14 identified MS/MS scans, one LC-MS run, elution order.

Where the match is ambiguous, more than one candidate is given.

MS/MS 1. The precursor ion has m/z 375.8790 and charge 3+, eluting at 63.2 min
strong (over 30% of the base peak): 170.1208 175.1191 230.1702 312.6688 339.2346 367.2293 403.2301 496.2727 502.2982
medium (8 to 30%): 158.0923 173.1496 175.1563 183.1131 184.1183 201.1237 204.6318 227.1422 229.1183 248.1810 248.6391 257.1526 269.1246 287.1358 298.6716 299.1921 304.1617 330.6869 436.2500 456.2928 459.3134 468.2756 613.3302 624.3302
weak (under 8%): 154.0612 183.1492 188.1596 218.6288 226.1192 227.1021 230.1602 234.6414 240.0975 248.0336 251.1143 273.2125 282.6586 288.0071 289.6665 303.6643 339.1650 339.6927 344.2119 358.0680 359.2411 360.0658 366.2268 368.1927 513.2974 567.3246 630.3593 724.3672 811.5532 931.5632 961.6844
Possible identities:
  (+229.16)-HEQVVER | almost certain, 99%
Chemical formula: C45[13C]4H81N14[15N]O15; Monoisotopic mass: 1124.6141 Da; Share of listed intensity explained: 63%; Bonds covered: 6 of 6; Protein: Kinetochore protein Spc24 (SPC24, Q8NBT2); Order not fixed by the main ion series: none
Matched peaks:
158.0923,y1-NH3
175.1191,y1
184.1183,b1++
201.1237,internal-VE-CO
229.1183,internal-VE
230.1702,cleaved tag
248.6391,b2++
287.1358,y2-NH3
303.6643,b3-H2O++
304.1617,y2
312.6688,b3++
339.2346,a1
367.2293,b1
403.2301,y3
468.2756,a2
496.2727,b2
502.2982,y4
613.3302,y5-NH3
624.3302,b3
630.3593,y5

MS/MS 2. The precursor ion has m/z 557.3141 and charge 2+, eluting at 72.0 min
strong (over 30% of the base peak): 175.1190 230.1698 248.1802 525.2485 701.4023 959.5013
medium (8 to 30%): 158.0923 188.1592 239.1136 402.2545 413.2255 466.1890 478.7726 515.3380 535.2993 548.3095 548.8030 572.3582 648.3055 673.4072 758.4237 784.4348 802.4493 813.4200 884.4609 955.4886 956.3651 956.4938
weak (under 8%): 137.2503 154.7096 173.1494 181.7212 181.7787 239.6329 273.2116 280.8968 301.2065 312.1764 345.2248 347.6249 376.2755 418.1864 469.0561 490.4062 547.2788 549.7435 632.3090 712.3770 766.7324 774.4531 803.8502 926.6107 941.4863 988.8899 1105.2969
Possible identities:
  (+229.16)-ATLGETHR | almost certain, 99%
Chemical formula: C44[13C]4H81N14[15N]O15; Monoisotopic mass: 1112.6141 Da; Share of listed intensity explained: 52%; Bonds covered: 7 of 7; Protein: Lysosomal acid glucosylceramidase (GBA1, P04062); Order not fixed by the main ion series: none
Matched peaks:
158.0923,y1-NH3
175.1190,y1
230.1698,cleaved tag
239.1136,internal-TH
273.2116,a1
301.2065,b1
312.1764,y2
402.2545,b2
413.2255,y3
515.3380,b3
548.3095,parent-H2O++
548.8030,parent-NH3++
572.3582,b4
673.4072,a5
701.4023,b5
712.3770,y6
774.4531,a6
784.4348,b6-H2O
802.4493,b6
813.4200,y7

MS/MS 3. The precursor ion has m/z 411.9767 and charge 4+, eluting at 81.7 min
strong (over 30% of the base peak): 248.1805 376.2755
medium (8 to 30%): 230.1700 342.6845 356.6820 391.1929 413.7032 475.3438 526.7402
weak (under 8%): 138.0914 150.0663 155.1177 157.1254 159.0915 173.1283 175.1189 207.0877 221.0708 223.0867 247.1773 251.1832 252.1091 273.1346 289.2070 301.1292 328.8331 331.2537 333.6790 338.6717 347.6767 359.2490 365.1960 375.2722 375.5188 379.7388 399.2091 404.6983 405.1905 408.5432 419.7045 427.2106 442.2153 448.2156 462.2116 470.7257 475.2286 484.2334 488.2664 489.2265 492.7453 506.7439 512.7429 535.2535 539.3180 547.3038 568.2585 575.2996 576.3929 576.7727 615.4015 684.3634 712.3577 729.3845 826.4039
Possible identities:
  (+229.16)-GGSGSHNWGTVK(+229.16) | almost certain, 99%
Chemical formula: C66[13C]8H115N19[15N]2O21; Monoisotopic mass: 1643.8785 Da; Share of listed intensity explained: 60%; Bonds covered: 8 of 11; Protein: SERPINE1 mRNA-binding protein 1 (SERBP1, Q8NC51); Order not fixed by the main ion series: G1-G4
Matched peaks:
159.0915,Imm-W
230.1700,cleaved tag
252.1091,internal-HN
273.1346,internal-NW-CO
301.1292,internal-NW
347.6767,b6-H2O++
356.6820,b6++
359.2490,y1-NH3
376.2755,y1
404.6983,b7-H2O++
405.1905,b7-NH3++
413.7032,b7++
475.3438,y2
488.2664,b4
506.7439,b8++
526.7402,b9-NH3++
535.2535,b9++
547.3038,a5
575.2996,b5
576.3929,y3
576.7727,b10-H2O++
615.4015,y4-H2O
684.3634,a6
712.3577,b6
826.4039,b7

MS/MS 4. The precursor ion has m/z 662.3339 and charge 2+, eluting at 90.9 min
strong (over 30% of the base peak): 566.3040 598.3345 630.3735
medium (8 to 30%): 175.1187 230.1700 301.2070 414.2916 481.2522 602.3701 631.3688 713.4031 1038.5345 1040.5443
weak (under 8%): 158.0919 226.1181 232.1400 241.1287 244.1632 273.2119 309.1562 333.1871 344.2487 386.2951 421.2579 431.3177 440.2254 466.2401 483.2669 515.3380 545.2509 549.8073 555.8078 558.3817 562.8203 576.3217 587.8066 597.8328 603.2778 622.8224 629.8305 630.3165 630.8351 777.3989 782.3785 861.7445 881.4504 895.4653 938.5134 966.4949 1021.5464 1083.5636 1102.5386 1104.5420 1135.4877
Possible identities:
  (+229.16)-ALTDM(+15.99)PQM(+15.99)R | almost certain, 99%
Chemical formula: C51[13C]4H95N14[15N]O18S2; Monoisotopic mass: 1322.6525 Da; Share of listed intensity explained: 22%; Bonds covered: 5 of 8; Protein: Fibrinogen alpha chain (FGA, P02671); Order not fixed by the main ion series: D4-M5, P6-M8
Matched peaks:
158.0919,y1-NH3
175.1187,y1
230.1700,cleaved tag
273.2119,a1
301.2070,b1
386.2951,a2
414.2916,b2
483.2669,y4-CH4SO
515.3380,b3
713.4031,b5-CH4SO
777.3989,b5
938.5134,b7-CH4SO

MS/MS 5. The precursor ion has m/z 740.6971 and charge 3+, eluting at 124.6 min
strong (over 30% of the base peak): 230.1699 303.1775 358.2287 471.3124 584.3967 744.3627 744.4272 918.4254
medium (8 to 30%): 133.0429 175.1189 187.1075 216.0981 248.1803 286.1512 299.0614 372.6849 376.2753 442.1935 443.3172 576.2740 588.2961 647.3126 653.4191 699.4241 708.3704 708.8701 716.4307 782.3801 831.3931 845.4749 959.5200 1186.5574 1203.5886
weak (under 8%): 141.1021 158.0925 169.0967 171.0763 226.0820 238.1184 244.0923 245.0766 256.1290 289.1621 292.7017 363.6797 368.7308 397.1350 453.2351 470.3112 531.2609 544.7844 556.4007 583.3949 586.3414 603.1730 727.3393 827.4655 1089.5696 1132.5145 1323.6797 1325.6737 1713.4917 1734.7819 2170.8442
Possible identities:
  (+229.16)-QLLC(+57.02)TNEDVSSPASADQR | almost certain, 99%
Chemical formula: C87[13C]4H151N26[15N]O35S; Monoisotopic mass: 2219.0691 Da; Share of listed intensity explained: 82%; Bonds covered: 15 of 17; Protein: Sideroflexin-4 (SFXN4, Q6P4A7); Order not fixed by the main ion series: S14-D16
Matched peaks:
133.0429,Imm-C(cam)
141.1021,internal-PA-CO
158.0925,y1-NH3
169.0967,internal-PA
175.1189,y1
187.1075,internal-VS
216.0981,internal-TN
226.0820,internal-NE-H2O
230.1699,cleaved tag
238.1184,internal-SPA-H2O
244.0923,internal-NE
245.0766,internal-ED
256.1290,internal-SPA
286.1512,y2-NH3
303.1775,y2
358.2287,b1
363.6797,y7-H2O++
372.6849,y7++
442.1935,internal-PASAD
443.3172,a2
471.3124,b2
556.4007,a3
576.2740,y5
584.3967,b3
647.3126,y6
716.4307,a4
727.3393,y7-NH3
744.3627,y7
744.4272,b4
827.4655,b5-H2O
831.3931,y8
845.4749,b5
918.4254,y9
959.5200,b6
1132.5145,y11
1186.5574,b8-NH3
1203.5886,b8

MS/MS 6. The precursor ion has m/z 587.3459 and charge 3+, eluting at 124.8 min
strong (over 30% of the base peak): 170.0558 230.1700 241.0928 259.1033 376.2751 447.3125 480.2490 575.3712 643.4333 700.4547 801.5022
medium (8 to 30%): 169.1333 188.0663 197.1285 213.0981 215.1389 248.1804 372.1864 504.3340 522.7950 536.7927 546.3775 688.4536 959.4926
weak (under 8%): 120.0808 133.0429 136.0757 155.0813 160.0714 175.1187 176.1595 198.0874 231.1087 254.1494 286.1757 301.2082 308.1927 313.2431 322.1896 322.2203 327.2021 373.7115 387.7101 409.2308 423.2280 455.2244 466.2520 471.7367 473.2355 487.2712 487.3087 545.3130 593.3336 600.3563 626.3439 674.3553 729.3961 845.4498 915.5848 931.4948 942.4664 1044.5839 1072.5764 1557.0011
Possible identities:
  (+229.16)-RQEMANILAQK(+229.16) | almost certain, 99%
Chemical formula: C70[13C]8H136N20[15N]2O21S; Monoisotopic mass: 1759.0180 Da; Share of listed intensity explained: 33%; Bonds covered: 8 of 10; Protein: Engulfment and cell motility protein 1 (ELMO1, Q92556); Order not fixed by the main ion series: R1-E3
Matched peaks:
230.1700,cleaved tag
322.1896,b3++
376.2751,y1
387.7101,b4++
423.2280,b5++
471.7367,b6-NH3++
480.2490,b6++
487.3087,y2-NH3
504.3340,y2
536.7927,b7++
575.3712,y3
593.3336,b8++
626.3439,b3-NH3
688.4536,y4
845.4498,b5
915.5848,y6
931.4948,a6
942.4664,b6-NH3
959.4926,b6
1044.5839,a7
1072.5764,b7

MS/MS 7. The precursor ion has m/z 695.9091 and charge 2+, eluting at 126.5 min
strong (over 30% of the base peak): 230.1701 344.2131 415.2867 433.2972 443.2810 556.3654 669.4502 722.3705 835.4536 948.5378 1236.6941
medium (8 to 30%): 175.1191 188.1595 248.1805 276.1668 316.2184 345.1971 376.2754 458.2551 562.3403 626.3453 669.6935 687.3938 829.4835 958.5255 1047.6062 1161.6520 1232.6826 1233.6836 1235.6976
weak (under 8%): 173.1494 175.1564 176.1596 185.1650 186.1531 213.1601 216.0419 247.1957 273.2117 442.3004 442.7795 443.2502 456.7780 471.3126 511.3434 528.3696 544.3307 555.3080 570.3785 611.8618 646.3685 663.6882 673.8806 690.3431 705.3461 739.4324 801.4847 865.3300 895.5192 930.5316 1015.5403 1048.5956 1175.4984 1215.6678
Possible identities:
  (+229.16)-NVLIC(+57.02)EGK(+229.16) | almost certain, 99%
Chemical formula: C55[13C]8H109N13[15N]2O17S; Monoisotopic mass: 1389.8056 Da; Share of listed intensity explained: 71%; Bonds covered: 7 of 7; Protein: Platelet-derived growth factor receptor beta (PDGFRB, P09619); Order not fixed by the main ion series: none
Matched peaks:
185.1650,internal-VL-CO
213.1601,internal-VL
230.1701,cleaved tag
316.2184,a1
344.2131,b1
376.2754,y1
415.2867,a2
433.2972,y2
443.2810,b2
528.3696,a3
544.3307,y3-H2O
556.3654,b3
562.3403,y3
669.4502,b4
687.3938,parent-NH3++
705.3461,y4-NH3
722.3705,y4
801.4847,a5
829.4835,b5
835.4536,y5
930.5316,y6-H2O
948.5378,y6
958.5255,b6
1015.5403,b7
1047.6062,y7

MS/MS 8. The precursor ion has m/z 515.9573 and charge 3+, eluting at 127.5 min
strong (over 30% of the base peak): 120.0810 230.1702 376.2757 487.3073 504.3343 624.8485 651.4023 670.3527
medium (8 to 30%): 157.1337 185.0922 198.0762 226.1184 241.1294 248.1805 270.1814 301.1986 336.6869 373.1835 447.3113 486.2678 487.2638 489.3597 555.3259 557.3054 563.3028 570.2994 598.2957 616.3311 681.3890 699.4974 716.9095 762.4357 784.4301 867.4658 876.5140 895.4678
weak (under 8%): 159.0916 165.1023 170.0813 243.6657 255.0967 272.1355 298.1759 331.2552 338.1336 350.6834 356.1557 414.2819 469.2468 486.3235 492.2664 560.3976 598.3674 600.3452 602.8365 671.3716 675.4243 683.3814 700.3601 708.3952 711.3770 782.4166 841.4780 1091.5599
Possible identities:
  (+42.01)-AALTRDPQFQK(+229.16) | almost certain, 99%
Chemical formula: C66[13C]4H113N18[15N]O20; Monoisotopic mass: 1544.8514 Da; Share of listed intensity explained: 70%; Bonds covered: 8 of 10; Protein: Glucose-6-phosphate isomerase (GPI, P06744); Order not fixed by the main ion series: T4-R5, P7-Q8
Matched peaks:
120.0810,Imm-F
185.0922,b2
226.1184,internal-PQ
230.1702,cleaved tag
270.1814,a3
272.1355,internal-RD
298.1759,b3
373.1835,internal-TRD
376.2757,y1
486.2678,internal-LTRD
486.3235,y2-H2O
487.2638,y6-H2O++
487.3073,y2-NH3
504.3343,y2
555.3259,b5
616.3311,y8-NH3++
624.8485,y8++
651.4023,y3
670.3527,b6
681.3890,y9++
708.3952,y10-NH3++
716.9095,y10++
762.4357,y4-NH3
867.4658,a8
876.5140,y5
895.4678,b8

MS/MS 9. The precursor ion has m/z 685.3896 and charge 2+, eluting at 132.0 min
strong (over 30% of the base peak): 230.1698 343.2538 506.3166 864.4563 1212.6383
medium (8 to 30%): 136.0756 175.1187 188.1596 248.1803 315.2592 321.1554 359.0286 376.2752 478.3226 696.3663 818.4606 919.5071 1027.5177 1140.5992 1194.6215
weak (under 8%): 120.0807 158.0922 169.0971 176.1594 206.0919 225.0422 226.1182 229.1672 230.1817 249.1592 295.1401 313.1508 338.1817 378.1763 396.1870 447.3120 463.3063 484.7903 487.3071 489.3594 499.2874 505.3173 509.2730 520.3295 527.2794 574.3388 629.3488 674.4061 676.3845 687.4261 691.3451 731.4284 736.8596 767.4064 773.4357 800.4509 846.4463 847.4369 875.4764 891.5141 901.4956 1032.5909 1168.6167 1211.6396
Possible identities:
  (+229.16)-LYPAGSTIYR | almost certain, 99%
Chemical formula: C61[13C]4H101N14[15N]O17; Monoisotopic mass: 1368.7604 Da; Share of listed intensity explained: 66%; Bonds covered: 9 of 9; Protein: Mucin-5AC (MUC5AC, P98088); Order not fixed by the main ion series: none
Matched peaks:
136.0756,Imm-Y
158.0922,y1-NH3
169.0971,internal-PA
175.1187,y1
226.1182,internal-PAG
230.1698,cleaved tag
313.1508,internal-PAGS
315.2592,a1
321.1554,y2-NH3
338.1817,y2
343.2538,b1
478.3226,a2
506.3166,b2
527.2794,internal-PAGSTI
674.4061,b4
676.3845,parent-H2O++
696.3663,y6
731.4284,b5
767.4064,y7
800.4509,b6-H2O
818.4606,b6
846.4463,y8-H2O
847.4369,y8-NH3
864.4563,y8
891.5141,a7
901.4956,b7-H2O
919.5071,b7
1027.5177,y9
1032.5909,b8

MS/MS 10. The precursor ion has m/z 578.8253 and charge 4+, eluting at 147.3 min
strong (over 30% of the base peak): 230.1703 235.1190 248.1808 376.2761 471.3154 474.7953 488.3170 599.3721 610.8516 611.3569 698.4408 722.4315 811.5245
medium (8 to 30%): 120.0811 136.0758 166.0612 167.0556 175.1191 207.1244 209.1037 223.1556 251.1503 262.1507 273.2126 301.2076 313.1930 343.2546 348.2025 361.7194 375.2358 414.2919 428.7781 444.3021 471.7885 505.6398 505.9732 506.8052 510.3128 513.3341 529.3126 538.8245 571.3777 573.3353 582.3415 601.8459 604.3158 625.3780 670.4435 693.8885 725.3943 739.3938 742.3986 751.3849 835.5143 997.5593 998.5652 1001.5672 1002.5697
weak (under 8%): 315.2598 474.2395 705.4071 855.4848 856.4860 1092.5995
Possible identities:
  (+229.16)-LQQVLHAGSGPC(+57.02)LPHLLSR | almost certain, 99%
Chemical formula: C99[13C]4H171N30[15N]O27S; Monoisotopic mass: 2311.2786 Da; Share of listed intensity explained: 69%; Bonds covered: 17 of 18; Protein: Alpha-2-antiplasmin (SERPINF2, P08697); Order not fixed by the main ion series: P11-C12
Matched peaks:
175.1191,y1
207.1244,internal-PH-CO
209.1037,internal-HA
223.1556,internal-LH-CO
230.1703,cleaved tag
235.1190,internal-PH
251.1503,internal-LH
262.1507,y2
313.1930,y5++
315.2598,a1
343.2546,b1
348.2025,internal-LPH
361.7194,y6++
375.2358,y3
471.3154,b2
474.7953,b6++
488.3170,y4
510.3128,b7++
538.8245,b8++
571.3777,a3
573.3353,b9-H2O++
582.3415,b9++
599.3721,b3
601.8459,b10-H2O++
610.8516,b10++
611.3569,b10++ iso1
625.3780,y5
670.4435,a4
698.4408,b4
705.4071,y6-NH3
722.4315,y6
739.3938,b12++
751.3849,y14++
811.5245,b5
835.5143,y7
1092.5995,y9

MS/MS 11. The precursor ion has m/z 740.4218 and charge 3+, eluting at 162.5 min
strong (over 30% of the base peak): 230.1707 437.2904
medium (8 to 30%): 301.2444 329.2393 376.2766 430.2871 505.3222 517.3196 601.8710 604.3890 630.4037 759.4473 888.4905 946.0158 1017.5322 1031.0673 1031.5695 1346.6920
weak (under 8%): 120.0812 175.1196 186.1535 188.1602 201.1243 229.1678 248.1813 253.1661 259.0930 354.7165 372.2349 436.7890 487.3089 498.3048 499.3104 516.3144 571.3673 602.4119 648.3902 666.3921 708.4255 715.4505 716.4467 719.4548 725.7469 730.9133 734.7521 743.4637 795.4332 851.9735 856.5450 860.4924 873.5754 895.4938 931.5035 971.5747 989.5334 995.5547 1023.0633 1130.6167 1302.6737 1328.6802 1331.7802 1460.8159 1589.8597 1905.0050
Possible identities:
  (+229.16)-VTSLEEELTDLRVEK(+229.16) | almost certain, 99%
Chemical formula: C91[13C]8H169N21[15N]2O33; Monoisotopic mass: 2218.2462 Da; Share of listed intensity explained: 80%; Bonds covered: 12 of 14; Protein: FK506-binding protein 15 (FKBP15, Q5T1M5); Order not fixed by the main ion series: T9-D10, L11-R12
Matched peaks:
201.1243,internal-SL
230.1707,cleaved tag
253.1661,y2++
259.0930,internal-EE
301.2444,a1
329.2393,b1
372.2349,y4-NH3++
376.2766,y1
430.2871,b2
437.2904,y5++
487.3089,y2-H2O
498.3048,internal-LRVE
499.3104,b3-H2O
505.3222,y2
517.3196,b3
601.8710,y8++
602.4119,a4
604.3890,y3
630.4037,b4
666.3921,y9++
730.9133,y10++
734.7521,parent-NH3+++
743.4637,y4-NH3
759.4473,b5
795.4332,y11++
851.9735,y12++
856.5450,y5-NH3
860.4924,a6
873.5754,y5
888.4905,b6
895.4938,y13++
946.0158,y14++
971.5747,y6-NH3
989.5334,a7
1017.5322,b7
1130.6167,b8
1328.6802,b10-H2O
1331.7802,y9
1346.6920,b10
1460.8159,y10
1589.8597,y11

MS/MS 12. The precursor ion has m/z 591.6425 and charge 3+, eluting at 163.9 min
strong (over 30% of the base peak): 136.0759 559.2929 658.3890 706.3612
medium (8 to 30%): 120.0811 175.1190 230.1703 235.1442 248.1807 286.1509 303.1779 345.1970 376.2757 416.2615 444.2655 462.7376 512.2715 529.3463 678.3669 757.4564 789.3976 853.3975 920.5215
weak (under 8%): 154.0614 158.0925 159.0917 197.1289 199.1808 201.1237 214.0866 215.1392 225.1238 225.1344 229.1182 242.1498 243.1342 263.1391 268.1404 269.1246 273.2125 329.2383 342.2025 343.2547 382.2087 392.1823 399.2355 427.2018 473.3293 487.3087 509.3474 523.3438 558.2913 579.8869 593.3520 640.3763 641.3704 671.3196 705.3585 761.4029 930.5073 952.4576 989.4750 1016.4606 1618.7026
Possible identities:
  (+229.16)-DVDFM(+15.99)YVELIQR | almost certain, 99%
Chemical formula: C77[13C]4H126N17[15N]O24S; Monoisotopic mass: 1771.9018 Da; Share of listed intensity explained: 82%; Bonds covered: 11 of 11; Protein: DNA-dependent protein kinase catalytic subunit (PRKDC, P78527); Order not fixed by the main ion series: none
Matched peaks:
120.0811,Imm-F
136.0759,Imm-Y
158.0925,y1-NH3
175.1190,y1
201.1237,internal-VE-CO
215.1392,internal-EL-CO
225.1238,internal-EL-H2O
229.1182,internal-VE
230.1703,cleaved tag
235.1442,internal-YV-CO
242.1498,internal-IQ
243.1342,internal-EL
263.1391,internal-YV
286.1509,y2-NH3
303.1779,y2
342.2025,internal-VEL
345.1970,b1
392.1823,internal-YVE
399.2355,y3-NH3
416.2615,y3
444.2655,b2
529.3463,y4
559.2929,b3
640.3763,y5-H2O
658.3890,y5
678.3669,a4
706.3612,b4
757.4564,y6
789.3976,b5-CH4SO
853.3975,b5
920.5215,y7
952.4576,b6-CH4SO
1016.4606,b6

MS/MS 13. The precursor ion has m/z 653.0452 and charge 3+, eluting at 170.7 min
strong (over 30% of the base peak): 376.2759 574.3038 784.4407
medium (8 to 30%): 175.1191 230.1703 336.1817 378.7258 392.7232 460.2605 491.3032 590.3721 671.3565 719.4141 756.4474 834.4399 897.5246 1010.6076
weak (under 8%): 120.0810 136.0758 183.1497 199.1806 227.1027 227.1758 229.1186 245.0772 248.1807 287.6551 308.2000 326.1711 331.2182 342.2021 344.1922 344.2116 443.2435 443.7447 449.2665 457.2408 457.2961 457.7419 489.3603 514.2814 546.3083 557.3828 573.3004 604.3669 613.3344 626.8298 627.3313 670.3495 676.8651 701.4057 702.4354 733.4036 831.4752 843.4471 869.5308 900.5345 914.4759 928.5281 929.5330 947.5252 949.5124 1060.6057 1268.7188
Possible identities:
  (+229.16)-TENPLILIDEVDK(+229.16) | almost certain, 99%
Chemical formula: C82[13C]8H151N17[15N]2O28; Monoisotopic mass: 1956.1185 Da; Share of listed intensity explained: 70%; Bonds covered: 12 of 12; Protein: Lon protease homolog, mitochondrial (LONP1, P36776); Order not fixed by the main ion series: none
Matched peaks:
199.1806,internal-LI-CO
227.1758,internal-LI
229.1186,internal-ID
230.1703,cleaved tag
245.0772,internal-DE
331.2182,b1
342.2021,internal-LID
376.2759,y1
460.2605,b2
491.3032,y2
546.3083,a3
574.3038,b3
590.3721,y3
671.3565,b4
701.4057,y4-H2O
719.4141,y4
756.4474,a5
784.4407,b5
834.4399,y5
869.5308,a6
897.5246,b6
947.5252,y6
1010.6076,b7
1060.6057,y7

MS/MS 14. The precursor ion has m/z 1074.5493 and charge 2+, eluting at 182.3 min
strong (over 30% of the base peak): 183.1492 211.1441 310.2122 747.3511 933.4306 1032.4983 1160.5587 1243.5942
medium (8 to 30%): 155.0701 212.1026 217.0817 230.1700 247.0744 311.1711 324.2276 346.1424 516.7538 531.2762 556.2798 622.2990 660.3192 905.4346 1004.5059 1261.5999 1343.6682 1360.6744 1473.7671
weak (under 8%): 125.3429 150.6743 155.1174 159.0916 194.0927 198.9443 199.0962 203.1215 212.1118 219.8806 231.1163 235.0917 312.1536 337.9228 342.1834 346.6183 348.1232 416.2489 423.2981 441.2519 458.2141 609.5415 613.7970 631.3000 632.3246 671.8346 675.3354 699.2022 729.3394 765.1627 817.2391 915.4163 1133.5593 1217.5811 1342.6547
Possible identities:
  (+229.16)-WDESWVQTVLPLVMDT | almost certain, 99%
Chemical formula: C96[13C]4H151N20[15N]O29S; Monoisotopic mass: 2147.0812 Da; Share of listed intensity explained: 82%; Bonds covered: 11 of 15; Protein: Chitobiosyldiphosphodolichol beta-mannosyltransferase (ALG1, Q9BT22); Order not fixed by the main ion series: P11-M14, D15-T16
Matched peaks:
159.0916,Imm-W
183.1492,internal-LP-CO
203.1215,internal-VM-CO
211.1441,internal-LP
217.0817,y2-H2O
230.1700,cleaved tag
231.1163,internal-VM
235.0917,y2
247.0744,internal-MD
310.2122,internal-VLP
324.2276,internal-LPL
346.1424,internal-VMD
348.1232,y3-H2O
416.2489,b1
423.2981,internal-VLPL
441.2519,internal-PLVM
531.2762,b2
556.2798,internal-PLVMD
632.3246,a3
660.3192,b3
675.3354,y6
729.3394,b4-H2O
747.3511,b4
905.4346,a5
915.4163,b5-H2O
933.4306,b5
1004.5059,a6
1032.4983,b6
1160.5587,b7
1243.5942,b8-H2O
1261.5999,b8
1342.6547,b9-H2O
1360.6744,b9
1473.7671,b10

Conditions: The sample is from Homo sapiens. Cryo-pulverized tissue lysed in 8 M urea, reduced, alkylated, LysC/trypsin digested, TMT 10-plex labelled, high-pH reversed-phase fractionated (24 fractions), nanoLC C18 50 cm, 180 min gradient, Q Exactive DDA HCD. Sample conditions: material: lung tissue; clinical group: never-smoker lung adenocarcinoma without EGFR or ALK alteration; extract: tryptic peptides, high-pH reversed-phase fraction, global proteome; fraction: 7. Digestion enzyme: trypsin. MS instrument: Q Exactive | fragmentation: HCD.